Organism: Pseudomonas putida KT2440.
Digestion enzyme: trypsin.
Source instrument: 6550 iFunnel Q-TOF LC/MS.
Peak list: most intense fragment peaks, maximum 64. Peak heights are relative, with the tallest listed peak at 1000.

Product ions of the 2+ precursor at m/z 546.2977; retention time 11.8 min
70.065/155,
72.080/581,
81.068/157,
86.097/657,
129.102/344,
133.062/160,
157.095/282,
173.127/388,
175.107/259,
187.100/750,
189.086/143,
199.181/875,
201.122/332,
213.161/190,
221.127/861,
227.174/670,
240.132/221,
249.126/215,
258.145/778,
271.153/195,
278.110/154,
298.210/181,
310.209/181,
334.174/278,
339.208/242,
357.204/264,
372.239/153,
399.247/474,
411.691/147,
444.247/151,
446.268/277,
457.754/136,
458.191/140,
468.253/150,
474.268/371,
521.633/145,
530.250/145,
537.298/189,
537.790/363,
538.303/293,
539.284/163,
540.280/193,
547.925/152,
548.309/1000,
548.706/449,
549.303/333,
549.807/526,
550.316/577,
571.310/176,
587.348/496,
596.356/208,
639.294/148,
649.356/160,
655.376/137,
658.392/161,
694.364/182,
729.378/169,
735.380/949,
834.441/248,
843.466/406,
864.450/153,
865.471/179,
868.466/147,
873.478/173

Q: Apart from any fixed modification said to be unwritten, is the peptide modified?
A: No.

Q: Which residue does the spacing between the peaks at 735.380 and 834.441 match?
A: Measured gap 99.061 versus residue mass 99.068: a match to valine (V).

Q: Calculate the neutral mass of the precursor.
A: Neutral mass: 1090.581 Da; formula: (m/z − 1.00728) × 2.

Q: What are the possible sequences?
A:
- GVTVSAMTGLR (90%)

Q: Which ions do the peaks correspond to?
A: 446.268 -> y4, 735.380 -> y7, 834.441 -> y8, 468.253 -> y9²⁺, 157.095 -> b2, 258.145 -> b3, 444.247 -> b5, 240.132 -> b3-H2O, 339.208 -> b4-H2O, 129.102 -> a2, 537.298 -> parent-H2O²⁺, 537.790 -> parent-NH3²⁺, 72.080 -> immonium V, 86.097 -> immonium L/I

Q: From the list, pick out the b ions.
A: b2, b3 and b5.